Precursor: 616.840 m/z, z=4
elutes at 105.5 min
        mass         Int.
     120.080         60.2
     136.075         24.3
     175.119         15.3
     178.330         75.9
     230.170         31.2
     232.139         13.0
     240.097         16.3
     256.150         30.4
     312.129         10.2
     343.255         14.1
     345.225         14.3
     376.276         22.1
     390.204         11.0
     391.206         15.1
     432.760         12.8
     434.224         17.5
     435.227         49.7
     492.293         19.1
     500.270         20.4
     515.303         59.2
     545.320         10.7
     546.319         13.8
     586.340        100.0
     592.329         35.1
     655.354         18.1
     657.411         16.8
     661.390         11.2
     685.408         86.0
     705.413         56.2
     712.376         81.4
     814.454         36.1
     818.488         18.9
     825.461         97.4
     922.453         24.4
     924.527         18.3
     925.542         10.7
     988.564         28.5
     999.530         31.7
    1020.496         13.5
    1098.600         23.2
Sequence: [TMT6plex]-LGDAVEQGVINNTVLGYFIGR (confident)
Molecular formula: C108[13C]4H179N28[15N]O33; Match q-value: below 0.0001; Measured neutral mass: 2463.331 Da
Interpreted peaks: 175.119 is y1; 232.139 is y2; 345.225 is y3; 492.293 is y4; 655.354 is y5; 712.376 is y6; 825.461 is y7; 924.527 is y8; 343.255 is b1; 515.303 is b3; 586.340 is b4; 685.408 is b5; 814.454 is b6; 999.530 is b8; 1098.600 is b9; 657.411 is a5; 120.080 is F immonium; 136.075 is Y immonium; 230.170 is cleaved tag

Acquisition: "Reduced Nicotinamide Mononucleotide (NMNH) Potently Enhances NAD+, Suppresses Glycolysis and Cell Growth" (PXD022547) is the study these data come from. Species: Homo sapiens. The sample: material: cultured cells. The digesting enzyme was trypsin. For these measurements the instrument was Orbitrap Fusion Lumos and fragmentation was done by HCD.